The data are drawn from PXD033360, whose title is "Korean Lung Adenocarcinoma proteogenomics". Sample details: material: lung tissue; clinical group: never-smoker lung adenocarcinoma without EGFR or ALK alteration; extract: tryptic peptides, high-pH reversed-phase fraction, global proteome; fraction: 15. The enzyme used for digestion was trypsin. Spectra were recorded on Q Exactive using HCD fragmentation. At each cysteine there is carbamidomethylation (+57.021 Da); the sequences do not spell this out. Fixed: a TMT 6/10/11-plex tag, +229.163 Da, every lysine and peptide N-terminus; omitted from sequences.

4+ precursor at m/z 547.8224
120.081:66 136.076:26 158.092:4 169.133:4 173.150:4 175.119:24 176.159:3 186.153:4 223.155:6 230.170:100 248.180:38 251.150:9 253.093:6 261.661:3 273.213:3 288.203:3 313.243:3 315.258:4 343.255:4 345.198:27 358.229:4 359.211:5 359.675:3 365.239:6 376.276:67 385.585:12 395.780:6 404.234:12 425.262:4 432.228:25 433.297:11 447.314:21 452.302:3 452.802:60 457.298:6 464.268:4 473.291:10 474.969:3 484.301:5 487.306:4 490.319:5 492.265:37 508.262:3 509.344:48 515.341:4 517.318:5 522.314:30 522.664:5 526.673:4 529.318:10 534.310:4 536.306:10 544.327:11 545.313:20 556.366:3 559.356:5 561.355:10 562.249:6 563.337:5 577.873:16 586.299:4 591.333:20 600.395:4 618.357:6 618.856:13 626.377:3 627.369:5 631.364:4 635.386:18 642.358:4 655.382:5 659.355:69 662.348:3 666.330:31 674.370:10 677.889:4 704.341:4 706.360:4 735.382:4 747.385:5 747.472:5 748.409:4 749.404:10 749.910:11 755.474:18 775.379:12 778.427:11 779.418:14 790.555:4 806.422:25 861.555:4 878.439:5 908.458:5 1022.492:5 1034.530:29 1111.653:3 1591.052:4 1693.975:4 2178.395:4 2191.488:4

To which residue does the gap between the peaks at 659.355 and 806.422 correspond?
The step is 147.067; phenylalanine (F) has residue mass 147.068 and matches it.

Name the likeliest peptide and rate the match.
DSINFLDHINGKK
Probability correct: 98%

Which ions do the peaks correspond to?
imm(F)	120.081
internal HI-CO	223.155
cleaved tag	230.170
internal HI	251.150
internal DH	253.093
b1	345.198
y1	376.276
y6+++	385.585
y3++	395.780
a2	404.234
b2	432.228
y4++	452.802
y5++	509.344
a3	517.318
b3	545.313
y6++	577.873
b8++	586.299
y7-H2O++	626.377
a4	631.364
y7++	635.386
b4	659.355
a5	778.427
y3	790.555
b5	806.422
b7	1034.530
Probable co-eluting peptide: SSENGALPVVSVVR, 3+, precursor 548.32. Ions: y1 175.119, y5 559.356, b5 704.341, y7 755.474, b6 775.379